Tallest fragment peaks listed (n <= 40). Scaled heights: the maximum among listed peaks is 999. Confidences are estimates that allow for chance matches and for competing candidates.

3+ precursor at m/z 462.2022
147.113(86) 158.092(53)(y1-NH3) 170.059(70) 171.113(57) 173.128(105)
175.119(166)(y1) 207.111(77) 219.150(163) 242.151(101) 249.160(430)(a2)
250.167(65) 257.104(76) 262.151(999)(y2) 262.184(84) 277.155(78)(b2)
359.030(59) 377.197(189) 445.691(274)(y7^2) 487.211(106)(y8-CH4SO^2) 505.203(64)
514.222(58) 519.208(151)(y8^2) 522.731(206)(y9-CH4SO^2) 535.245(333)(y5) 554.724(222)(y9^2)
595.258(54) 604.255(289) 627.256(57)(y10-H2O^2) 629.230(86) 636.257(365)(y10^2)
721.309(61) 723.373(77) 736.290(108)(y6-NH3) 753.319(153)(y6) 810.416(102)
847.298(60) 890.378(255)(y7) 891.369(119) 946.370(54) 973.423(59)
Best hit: IYAM[Oxidation]HW[Dioxidation]GTDSR
Certainty: 0.90
Molecular formula: C59H85N17O20S
Theoretical neutral mass: 1383.5877 Da
Intensity explained: 64%
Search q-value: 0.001

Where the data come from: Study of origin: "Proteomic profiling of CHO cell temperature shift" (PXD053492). Sample: Cricetulus griseus. Conditions of this sample: strain: CHO-K1 (monoclonal antibody producing); material: cells; medium: SFM-II; treatment: 37 °C (no shift). The peptides come from proteins digested with trypsin. Fragment spectra were generated by HCD and measured on Orbitrap Eclipse.